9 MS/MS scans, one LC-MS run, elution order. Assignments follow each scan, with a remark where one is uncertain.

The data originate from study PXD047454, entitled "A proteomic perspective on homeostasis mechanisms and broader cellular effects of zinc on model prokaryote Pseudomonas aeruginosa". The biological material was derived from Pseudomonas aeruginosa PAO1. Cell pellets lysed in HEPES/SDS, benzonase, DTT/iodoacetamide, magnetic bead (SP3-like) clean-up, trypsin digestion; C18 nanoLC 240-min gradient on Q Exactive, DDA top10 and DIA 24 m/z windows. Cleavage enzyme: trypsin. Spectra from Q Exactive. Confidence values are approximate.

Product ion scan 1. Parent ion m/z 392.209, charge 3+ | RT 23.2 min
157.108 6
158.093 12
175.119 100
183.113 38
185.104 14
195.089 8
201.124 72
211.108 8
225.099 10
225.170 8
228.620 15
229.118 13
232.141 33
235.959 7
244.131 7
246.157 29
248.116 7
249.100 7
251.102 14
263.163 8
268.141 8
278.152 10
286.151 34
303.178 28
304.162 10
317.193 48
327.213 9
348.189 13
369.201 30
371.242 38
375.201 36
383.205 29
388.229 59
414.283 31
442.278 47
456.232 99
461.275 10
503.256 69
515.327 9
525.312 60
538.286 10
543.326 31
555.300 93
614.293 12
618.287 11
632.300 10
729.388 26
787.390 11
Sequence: RLTATEDAAAR (confidence 0.99)
Formula: C47H83N17O18
Termini: one end was not made by the enzyme
Labelled peaks:
y1	175.119
y2	246.157
y3	317.193
y4	388.229
y5	503.256
y6	632.300
b3	371.242
b4	442.278
b5	543.326
b7	787.390
y1-H2O	157.108
y1-NH3	158.093
y6-H2O	614.293
b5-H2O	525.312
b5-H2O++	263.163
b9-H2O++	456.232
a4	414.283
a5	515.327

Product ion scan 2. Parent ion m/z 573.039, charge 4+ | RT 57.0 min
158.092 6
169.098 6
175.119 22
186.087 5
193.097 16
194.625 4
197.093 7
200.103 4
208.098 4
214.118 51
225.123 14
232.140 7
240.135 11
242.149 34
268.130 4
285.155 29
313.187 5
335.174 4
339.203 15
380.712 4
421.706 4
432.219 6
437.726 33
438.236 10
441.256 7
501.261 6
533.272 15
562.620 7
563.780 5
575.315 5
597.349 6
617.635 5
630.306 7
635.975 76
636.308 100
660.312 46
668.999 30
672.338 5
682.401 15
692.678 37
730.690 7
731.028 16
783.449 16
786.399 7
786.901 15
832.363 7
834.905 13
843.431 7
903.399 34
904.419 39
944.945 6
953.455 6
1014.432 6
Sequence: unknown

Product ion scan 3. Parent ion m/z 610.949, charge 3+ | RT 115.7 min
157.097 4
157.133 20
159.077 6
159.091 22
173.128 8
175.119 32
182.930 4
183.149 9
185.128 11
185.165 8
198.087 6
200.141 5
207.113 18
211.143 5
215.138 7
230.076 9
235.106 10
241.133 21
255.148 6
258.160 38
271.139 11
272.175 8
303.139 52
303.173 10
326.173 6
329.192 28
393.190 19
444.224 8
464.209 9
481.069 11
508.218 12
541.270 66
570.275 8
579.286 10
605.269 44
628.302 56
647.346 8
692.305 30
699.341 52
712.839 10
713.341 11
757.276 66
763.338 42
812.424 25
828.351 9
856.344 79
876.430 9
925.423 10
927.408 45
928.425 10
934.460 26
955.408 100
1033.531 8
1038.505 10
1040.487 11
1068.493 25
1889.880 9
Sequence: GGDLNYDVVIASPDAM[Oxidation]R plus a sodium ion in place of a proton (+21.982 Da), site not determined (confidence 0.90)
Labelled peaks:
y1	175.119
y3	393.190
y4	508.218
y5	605.269
y5++	303.139
y6	692.305
y7	763.338
y8	876.430
b3	230.076
b7	757.276
b8	856.344
b9	955.408
b10	1068.493
y3-CH4SO	329.192
y5-CH4SO	541.270
y5-CH4SO++	271.139
y6-CH4SO	628.302
y7-CH4SO	699.341
y8-CH4SO	812.424
a8	828.351
int. IA-CO	157.133
int. AS	159.077
int. IA	185.128

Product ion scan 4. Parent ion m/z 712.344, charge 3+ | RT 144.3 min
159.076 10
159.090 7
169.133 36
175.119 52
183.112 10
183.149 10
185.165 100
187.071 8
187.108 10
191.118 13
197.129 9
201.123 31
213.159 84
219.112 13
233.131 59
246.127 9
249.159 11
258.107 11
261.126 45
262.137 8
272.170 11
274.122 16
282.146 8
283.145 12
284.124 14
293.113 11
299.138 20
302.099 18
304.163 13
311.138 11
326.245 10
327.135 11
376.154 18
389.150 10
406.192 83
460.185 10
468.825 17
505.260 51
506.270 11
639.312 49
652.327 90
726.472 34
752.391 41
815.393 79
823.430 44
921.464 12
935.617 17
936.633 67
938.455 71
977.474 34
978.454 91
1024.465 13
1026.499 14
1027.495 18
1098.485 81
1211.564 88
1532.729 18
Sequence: M[Oxidation]LDVKPADGTLYYFVGSDK (confidence 0.90)
Formula: C97H147N21O31S
Labelled peaks:
y2	262.137
y4	406.192
y5	505.260
y6	652.327
y7	815.393
y8	978.454
y14	1532.729
b2	261.126
b3	376.154
b2-CH4SO	197.129
b10-H2O	1026.499
a2	233.131
int. PAD	284.124
int. FVG	304.163
b10-H2O 13C	1027.495

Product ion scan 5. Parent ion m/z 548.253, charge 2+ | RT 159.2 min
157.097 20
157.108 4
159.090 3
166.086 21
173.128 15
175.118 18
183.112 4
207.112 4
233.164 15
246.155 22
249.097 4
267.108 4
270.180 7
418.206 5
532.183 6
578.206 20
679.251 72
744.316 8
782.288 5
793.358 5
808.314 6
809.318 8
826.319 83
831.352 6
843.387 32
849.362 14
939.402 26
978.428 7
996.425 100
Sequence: VGLFTSTDSF plus a sodium ion in place of a proton (+21.982 Da), site not determined (confidence 0.90)
Labelled peaks:
y1	166.086
y5	578.206
y6	679.251
y7	826.319
y8	939.402
y9	996.425
b2	157.097
b3	270.180
b8	843.387
y7-H2O	808.314

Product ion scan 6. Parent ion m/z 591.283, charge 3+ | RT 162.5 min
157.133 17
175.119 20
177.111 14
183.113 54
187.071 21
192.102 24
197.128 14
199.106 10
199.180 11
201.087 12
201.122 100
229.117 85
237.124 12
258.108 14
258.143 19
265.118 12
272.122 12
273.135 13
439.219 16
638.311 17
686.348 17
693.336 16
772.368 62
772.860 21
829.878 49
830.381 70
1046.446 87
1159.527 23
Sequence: LDAAELLGEEAAQYEK with a sodium ion in place of a proton (+21.982 Da) (unlocalised) (confidence 0.40) or another sequence or form (confidence 0.60)
Labelled peaks:
y3	439.219
y5	638.311
y9	1046.446
y10	1159.527
y14++	772.368
y15++	829.878
b2	229.117
y2-H2O	258.143
a2	201.122
int. DA	187.071
int. AE	201.087
int. DAA	258.108
int. AAE	272.122
y15++ 13C	830.381

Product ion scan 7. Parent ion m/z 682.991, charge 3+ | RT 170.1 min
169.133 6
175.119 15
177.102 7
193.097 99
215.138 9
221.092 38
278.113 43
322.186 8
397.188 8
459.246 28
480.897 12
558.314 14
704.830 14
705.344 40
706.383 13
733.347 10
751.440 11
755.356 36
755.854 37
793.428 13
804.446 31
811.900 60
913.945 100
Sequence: GYGFITPESGPDVFVHFR and a sodium ion in place of a proton (+21.982 Da), position not fixed by the fragments (confidence 0.90)
Labelled peaks:
y1	175.119
y2	322.186
y3	459.246
y4	558.314
y6	804.446
y12++	704.830
y13++	755.356
y14++	811.900
y16++	913.945
b2	221.092
b3	278.113
a2	193.097
int. IT	215.138
y13++ 13C	755.854

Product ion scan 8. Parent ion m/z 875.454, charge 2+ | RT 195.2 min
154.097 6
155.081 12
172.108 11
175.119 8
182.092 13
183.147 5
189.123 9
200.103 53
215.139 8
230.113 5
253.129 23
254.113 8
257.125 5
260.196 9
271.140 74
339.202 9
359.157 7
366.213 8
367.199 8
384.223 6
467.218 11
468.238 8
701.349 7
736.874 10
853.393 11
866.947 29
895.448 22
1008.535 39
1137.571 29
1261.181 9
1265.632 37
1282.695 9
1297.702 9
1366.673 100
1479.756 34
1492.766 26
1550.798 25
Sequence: QAAITQEISEIVGGAAAV and a sodium ion in place of a proton (+21.982 Da), position not fixed by the fragments (confidence 0.40) or another sequence or form (confidence 0.60)
Labelled peaks:
y2	189.123
y10	895.448
y11	1008.535
y12	1137.571
y13	1265.632
y14	1366.673
y15	1479.756
y16	1550.798
b2	200.103
b3	271.140
b4	384.223
b2-H2O	182.092
b3-H2O	253.129
b3-NH3	254.113
b4-H2O	366.213
b4-NH3	367.199
a2	172.108
int. IT	215.139
int. TQ	230.113
int. GGAA	257.125
int. TQE	359.157

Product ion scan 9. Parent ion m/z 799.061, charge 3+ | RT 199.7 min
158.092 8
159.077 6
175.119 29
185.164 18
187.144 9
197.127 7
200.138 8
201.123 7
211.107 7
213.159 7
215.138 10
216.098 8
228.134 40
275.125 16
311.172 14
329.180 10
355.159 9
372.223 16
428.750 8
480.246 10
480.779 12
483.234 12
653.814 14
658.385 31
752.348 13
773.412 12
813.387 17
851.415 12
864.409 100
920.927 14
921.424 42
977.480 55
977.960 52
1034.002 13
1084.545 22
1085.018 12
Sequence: LNTIISEAC[Carbamidomethyl]EGLAEVDGALIER plus a sodium ion in place of a proton (+21.982 Da), site not determined (confidence 0.40) or another sequence or form (confidence 0.60)
Labelled peaks:
y1	175.119
y6	658.385
y7	773.412
y17++	920.927
y19++	1034.002
b2	228.134
b3	329.180
y1-NH3	158.092
b2-NH3	211.107
b3-H2O	311.172
a2	200.138